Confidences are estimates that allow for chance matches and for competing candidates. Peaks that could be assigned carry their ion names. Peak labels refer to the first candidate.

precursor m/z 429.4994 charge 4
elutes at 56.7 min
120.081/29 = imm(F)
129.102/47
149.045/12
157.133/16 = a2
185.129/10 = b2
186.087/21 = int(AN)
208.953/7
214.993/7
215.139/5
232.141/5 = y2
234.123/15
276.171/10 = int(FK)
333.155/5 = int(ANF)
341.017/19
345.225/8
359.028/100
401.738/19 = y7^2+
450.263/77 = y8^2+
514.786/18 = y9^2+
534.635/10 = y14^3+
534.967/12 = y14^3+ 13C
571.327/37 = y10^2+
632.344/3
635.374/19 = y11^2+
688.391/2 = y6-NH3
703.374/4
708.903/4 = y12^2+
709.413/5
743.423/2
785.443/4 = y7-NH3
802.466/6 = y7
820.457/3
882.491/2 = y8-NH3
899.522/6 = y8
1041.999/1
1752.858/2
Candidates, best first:
1. IANFKIEPPGLFRGR [99%]
PTMs: none
Monoisotopic mass: 1713.9679 Da
Error: +0.4 ppm
Bond coverage: 9 of 14
Protein match: DNA topoisomerase 1 (Top1, Q04750)
Position in protein: 352-366
Measured neutral mass: 1713.968 Da
Order not fixed by the main ion series: P9-R13, G14-R15

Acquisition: The sample material stems from Mus musculus. Sample conditions: material: nuclear extract; extract: GFP-trap immunoprecipitate. The proteins had been digested by trypsin. The peptide ions were fragmented by HCD; the mass spectrometer was Q Exactive HF-X.